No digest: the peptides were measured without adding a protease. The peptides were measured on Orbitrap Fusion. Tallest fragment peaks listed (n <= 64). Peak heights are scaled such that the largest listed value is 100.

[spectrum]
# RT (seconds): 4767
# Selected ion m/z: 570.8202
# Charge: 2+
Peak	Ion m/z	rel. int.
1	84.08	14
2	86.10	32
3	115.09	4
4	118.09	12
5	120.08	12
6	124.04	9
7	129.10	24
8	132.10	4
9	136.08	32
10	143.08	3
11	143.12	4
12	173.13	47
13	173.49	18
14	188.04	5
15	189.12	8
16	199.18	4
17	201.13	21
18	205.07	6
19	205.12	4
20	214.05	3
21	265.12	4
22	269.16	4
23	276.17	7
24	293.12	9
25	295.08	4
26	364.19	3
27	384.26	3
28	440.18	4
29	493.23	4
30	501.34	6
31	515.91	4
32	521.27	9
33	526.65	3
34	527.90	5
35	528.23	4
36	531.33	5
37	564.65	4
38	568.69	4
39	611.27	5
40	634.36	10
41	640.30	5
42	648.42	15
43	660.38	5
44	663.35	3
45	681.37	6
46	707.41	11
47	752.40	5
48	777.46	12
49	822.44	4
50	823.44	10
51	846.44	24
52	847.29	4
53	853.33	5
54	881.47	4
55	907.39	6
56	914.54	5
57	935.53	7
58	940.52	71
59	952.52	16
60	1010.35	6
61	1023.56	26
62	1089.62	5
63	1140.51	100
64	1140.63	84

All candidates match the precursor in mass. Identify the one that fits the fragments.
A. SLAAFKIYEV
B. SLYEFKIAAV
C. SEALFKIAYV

B, SLYEFKIAAV. Count the b and y ions that match: 4 for A, 12 for B and 2 for C.

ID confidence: high, 99%
Fragment annotation: 118.09: y1, 189.12: y2, 501.34: y5, 648.42: y6, 777.46: y7, 940.52: y8, 201.13: b2, 364.19: b3, 493.23: b4, 640.30: b5, 952.52: b8, 1023.56: b9, 173.13: a2, 115.09: internal-AA-CO, 143.08: internal-AA, 265.12: internal-YE-CO, 276.17: internal-FK, 293.12: internal-YE, 384.26: internal-KIAA, 440.18: internal-YEF, 84.08: immonium K-NH3, 86.10: immonium L/I, 120.08: immonium F, 136.08: immonium Y